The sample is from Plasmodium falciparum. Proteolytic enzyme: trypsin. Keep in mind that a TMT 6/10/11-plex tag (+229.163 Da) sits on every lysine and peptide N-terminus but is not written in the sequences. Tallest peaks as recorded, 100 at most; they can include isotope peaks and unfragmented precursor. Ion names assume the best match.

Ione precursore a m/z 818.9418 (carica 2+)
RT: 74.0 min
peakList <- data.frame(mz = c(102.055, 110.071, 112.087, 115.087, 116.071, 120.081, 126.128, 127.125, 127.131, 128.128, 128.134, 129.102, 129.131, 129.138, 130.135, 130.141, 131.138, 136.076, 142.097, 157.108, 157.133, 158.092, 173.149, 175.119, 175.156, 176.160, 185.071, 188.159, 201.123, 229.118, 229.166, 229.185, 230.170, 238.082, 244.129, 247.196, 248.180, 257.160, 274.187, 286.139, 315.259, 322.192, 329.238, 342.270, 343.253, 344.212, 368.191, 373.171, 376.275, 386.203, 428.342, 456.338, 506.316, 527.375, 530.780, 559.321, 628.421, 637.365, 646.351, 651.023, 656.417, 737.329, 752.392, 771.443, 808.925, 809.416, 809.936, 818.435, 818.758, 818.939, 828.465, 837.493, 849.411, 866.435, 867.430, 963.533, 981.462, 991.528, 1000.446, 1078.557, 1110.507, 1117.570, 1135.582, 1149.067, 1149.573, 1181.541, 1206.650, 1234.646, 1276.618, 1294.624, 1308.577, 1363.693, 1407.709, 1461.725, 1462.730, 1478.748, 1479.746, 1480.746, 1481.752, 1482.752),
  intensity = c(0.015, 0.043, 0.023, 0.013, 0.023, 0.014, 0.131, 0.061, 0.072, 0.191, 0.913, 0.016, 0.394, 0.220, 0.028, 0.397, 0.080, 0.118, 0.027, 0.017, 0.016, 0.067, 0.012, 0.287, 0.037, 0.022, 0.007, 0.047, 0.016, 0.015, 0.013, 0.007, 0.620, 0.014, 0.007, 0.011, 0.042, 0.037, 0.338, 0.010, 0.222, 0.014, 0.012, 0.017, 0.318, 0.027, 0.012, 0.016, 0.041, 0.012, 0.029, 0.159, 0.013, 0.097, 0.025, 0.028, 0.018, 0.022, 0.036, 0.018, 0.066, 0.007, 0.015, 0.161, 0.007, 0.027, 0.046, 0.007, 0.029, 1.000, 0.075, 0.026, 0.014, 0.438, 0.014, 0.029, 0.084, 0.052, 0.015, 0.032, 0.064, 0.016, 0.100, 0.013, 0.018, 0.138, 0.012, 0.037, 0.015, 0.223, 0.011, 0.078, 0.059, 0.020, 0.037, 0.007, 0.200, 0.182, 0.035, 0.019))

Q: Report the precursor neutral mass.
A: The expression (m/z − 1.00728) × 2 evaluates to 1635.869 Da.

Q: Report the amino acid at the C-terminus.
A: Arginine, R.

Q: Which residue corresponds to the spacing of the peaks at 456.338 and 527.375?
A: Peak-to-peak difference 71.037; matches alanine (A), residue mass 71.037.

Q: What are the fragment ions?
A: 175.119 is y1 +R, 274.187 is y2 +V, 559.321 is y5 +GVE, 646.351 is y6 +S, 809.416 is y7 +Y, 866.435 is y8 +G, 981.462 is y9 +D, 1110.507 is y10 +E, 1181.541 is y11 +A, 1294.624 is y12 +L, 343.253 is b1 +I, 456.338 is b2 +L, 527.375 is b3 +A, 656.417 is b4 +E, 771.443 is b5 +D, 828.465 is b6 +G, 991.528 is b7 +Y, 1078.557 is b8 +S, 1135.582 is b9 +G, 1234.646 is b10 +V, 1363.693 is b11 +E, 157.108 is y1-H2O, 158.092 is y1-NH3, 257.160 is y2-NH3, 386.203 is y3-NH3, 849.411 is y8-NH3, 1276.618 is y12-H2O, 1117.570 is b9-H2O, 315.259 is a1, 428.342 is a2, 628.421 is a4, 963.533 is a7, 1206.650 is a10, 809.936 is p-H2O^2, 818.939 is p^2, 201.123 is int(VE-CO), 229.118 is int(VE), 244.129 is int(SGV), 286.139 is int(GVE), 373.171 is int(SGVE), 102.055 is imm. E, 112.087 is imm. R-NH3, 136.076 is imm. Y, 230.170 is tag ion, 126.128 is reporter, 127.125 is reporter, 127.131 is reporter, 128.128 is reporter, 128.134 is reporter, 129.131 is reporter, 129.138 is reporter, 130.135 is reporter, 130.141 is reporter, 131.138 is reporter

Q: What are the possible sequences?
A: ILAEDGYSGVEVR, probability 99%

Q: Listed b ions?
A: b1, b2, b3, b4, b5, b6, b7, b8, b9, b10 and b11.